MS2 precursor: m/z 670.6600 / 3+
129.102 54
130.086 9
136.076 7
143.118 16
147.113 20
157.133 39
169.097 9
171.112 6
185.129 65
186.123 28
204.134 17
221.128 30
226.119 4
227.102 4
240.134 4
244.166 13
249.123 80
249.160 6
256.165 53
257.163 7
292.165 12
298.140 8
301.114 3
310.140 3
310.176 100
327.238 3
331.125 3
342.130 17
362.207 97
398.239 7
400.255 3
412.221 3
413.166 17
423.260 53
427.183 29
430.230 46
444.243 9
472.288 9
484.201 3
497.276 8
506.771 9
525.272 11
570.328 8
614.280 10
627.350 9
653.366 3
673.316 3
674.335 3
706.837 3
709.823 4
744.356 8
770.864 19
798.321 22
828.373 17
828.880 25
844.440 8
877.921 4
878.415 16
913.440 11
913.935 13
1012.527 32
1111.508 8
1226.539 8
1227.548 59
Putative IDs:
#1 ALAVDGAGKPGAEEAQDPEGK (0.90)
PTMs: none | Explained intensity: 44% | Backbone bonds with an ion: 11 of 20 | Protein match: Chromogranin-A (CHGA, P10645) | Position in protein: 274-294 | Protein's organism: Homo sapiens | Measured neutral mass: 2008.958 Da | Residues the ladder does not order: A1-L2, G6-A7, G8-K9, P10-E14, Q16-D17, P18-E19
Fragment assignments:
129.102 54 y1-H2O
130.086 9 y1-NH3
136.076 7 ?
143.118 16 ?
147.113 20 y1
157.133 39 a2
169.097 9 ?
171.112 6 ?
185.129 65 b2
186.123 28 y2-H2O
204.134 17 y2
221.128 30 ?
226.119 4 int. PGA
227.102 4 ?
240.134 4 ?
244.166 13 ?
249.123 80 ?
249.160 6 ?
256.165 53 b3
257.163 7 int. AGK
292.165 12 ?
298.140 8 ?
301.114 3 int. DGAG
310.140 3 ?
310.176 100 ?
327.238 3 ?
331.125 3 ?
342.130 17 int. DPE
362.207 97 ?
398.239 7 ?
400.255 3 ?
412.221 3 y4-H2O
413.166 17 ?
423.260 53 ?
427.183 29 ?
430.230 46 y4
444.243 9 ?
472.288 9 ?
484.201 3 int. PGAEE
497.276 8 ?
506.771 9 ?
525.272 11 ?
570.328 8 ?
614.280 10 y12^2+
627.350 9 ?
653.366 3 ?
673.316 3 y6
674.335 3 ?
706.837 3 y14^2+
709.823 4 ?
744.356 8 y7
770.864 19 y16^2+
798.321 22 ?
828.373 17 y17^2+
828.880 25 y17^2+ M+1
844.440 8 ?
877.921 4 y18^2+
878.415 16 ?
913.440 11 y19^2+
913.935 13 y19^2+ M+1
1012.527 32 ?
1111.508 8 ?
1226.539 8 ?
1227.548 59 y12

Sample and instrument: The sample under study is from Homo sapiens. These are HCD spectra.